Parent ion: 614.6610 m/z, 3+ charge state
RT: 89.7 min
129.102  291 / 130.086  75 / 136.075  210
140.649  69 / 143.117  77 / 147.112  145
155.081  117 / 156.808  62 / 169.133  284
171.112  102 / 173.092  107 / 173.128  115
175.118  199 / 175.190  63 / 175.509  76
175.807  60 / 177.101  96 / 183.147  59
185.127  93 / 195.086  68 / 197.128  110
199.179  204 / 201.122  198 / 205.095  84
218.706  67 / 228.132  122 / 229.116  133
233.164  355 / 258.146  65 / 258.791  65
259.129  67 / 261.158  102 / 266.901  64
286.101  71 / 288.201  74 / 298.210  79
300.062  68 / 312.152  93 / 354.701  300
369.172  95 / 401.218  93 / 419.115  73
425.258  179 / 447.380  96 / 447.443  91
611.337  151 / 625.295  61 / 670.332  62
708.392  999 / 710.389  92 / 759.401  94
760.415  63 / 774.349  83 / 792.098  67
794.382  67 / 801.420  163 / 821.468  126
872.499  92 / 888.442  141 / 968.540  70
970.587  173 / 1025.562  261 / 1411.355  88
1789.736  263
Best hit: FGPVDSTLGFLPWHIR (confidence 0.99)
Molecular formula: C89H128N22O21
Theoretical neutral mass: 1840.9624 Da
Precursor error: -0.7 ppm
Explained intensity: 33%
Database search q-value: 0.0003
Protein: Dehydrodolichyl diphosphate synthase complex subunit NUS1 (NUS1, Q96E22)
Protein positions: 244-259
Species: Homo sapiens
Neutral mass: 1840.961 Da
Residues the ladder does not order: F1-G2, P3-V4, D5-L8
Identified fragments:
129.102  291 [unknown] / 130.086  75 [unknown] / 136.075  210 [unknown]
140.649  69 [unknown] / 143.117  77 [unknown] / 147.112  145 [unknown]
155.081  117 [unknown] / 156.808  62 [unknown] / 169.133  284 [unknown]
171.112  102 [unknown] / 173.092  107 [unknown] / 173.128  115 [unknown]
175.118  199 [y1] / 175.190  63 [unknown] / 175.509  76 [unknown]
175.807  60 [unknown] / 177.101  96 [a2] / 183.147  59 [unknown]
185.127  93 [unknown] / 195.086  68 [unknown] / 197.128  110 [unknown]
199.179  204 [unknown] / 201.122  198 [unknown] / 205.095  84 [b2]
218.706  67 [unknown] / 228.132  122 [unknown] / 229.116  133 [unknown]
233.164  355 [unknown] / 258.146  65 [unknown] / 258.791  65 [unknown]
259.129  67 [unknown] / 261.158  102 [unknown] / 266.901  64 [unknown]
286.101  71 [unknown] / 288.201  74 [y2] / 298.210  79 [unknown]
300.062  68 [unknown] / 312.152  93 [PVD internal] / 354.701  300 [y5^2]
369.172  95 [GPVD internal] / 401.218  93 [b4] / 419.115  73 [unknown]
425.258  179 [y3] / 447.380  96 [unknown] / 447.443  91 [unknown]
611.337  151 [y4] / 625.295  61 [unknown] / 670.332  62 [unknown]
708.392  999 [y5] / 710.389  92 [unknown] / 759.401  94 [unknown]
760.415  63 [unknown] / 774.349  83 [unknown] / 792.098  67 [unknown]
794.382  67 [unknown] / 801.420  163 [unknown] / 821.468  126 [y6]
872.499  92 [unknown] / 888.442  141 [unknown] / 968.540  70 [y7]
970.587  173 [unknown] / 1025.562  261 [y8] / 1411.355  88 [unknown]
1789.736  263 [unknown]

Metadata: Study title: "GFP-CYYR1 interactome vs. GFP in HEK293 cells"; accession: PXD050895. Sample source (organism): Homo sapiens. The digest was prepared with trypsin. Instrument: Q Exactive HF-X, HCD.